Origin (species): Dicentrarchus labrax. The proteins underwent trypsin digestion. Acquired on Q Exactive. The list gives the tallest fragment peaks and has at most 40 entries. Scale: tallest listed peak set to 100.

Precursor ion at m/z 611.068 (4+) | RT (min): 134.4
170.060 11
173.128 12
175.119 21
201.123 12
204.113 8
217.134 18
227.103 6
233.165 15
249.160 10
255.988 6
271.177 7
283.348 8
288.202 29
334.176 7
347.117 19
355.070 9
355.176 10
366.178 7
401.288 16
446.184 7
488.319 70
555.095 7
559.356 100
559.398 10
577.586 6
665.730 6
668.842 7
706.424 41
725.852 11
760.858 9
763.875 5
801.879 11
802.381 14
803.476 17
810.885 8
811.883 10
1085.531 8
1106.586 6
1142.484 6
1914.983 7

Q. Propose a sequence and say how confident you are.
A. WC(cam)VKPEWVHLDSTPFASLLR
Chance of being right: 99%

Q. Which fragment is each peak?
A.
int SL-CO	173.128
y1	175.119
int SL	201.123
int PE	227.103
y2-NH3	271.177
y2	288.202
b2	347.117
int HLD	366.178
y3	401.288
b3	446.184
y4	488.319
y5	559.356
y6	706.424
b11 2+	725.852
b12-NH3 2+	760.858
y7	803.476
b13-H2O 2+	810.885
b8	1085.531
y10	1106.586

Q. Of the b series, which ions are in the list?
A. b2, b3, b8 and b11.

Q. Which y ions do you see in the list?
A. y1, y2, y3, y4, y5, y6, y7 and y10.

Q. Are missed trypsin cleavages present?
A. Zero.

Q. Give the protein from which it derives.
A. Glucose-6-phosphatase catalytic subunit 1 (g6pc1a.2, A0A8P4KU33), residues 249 to 268 (other genes whose proteins hold it: 2).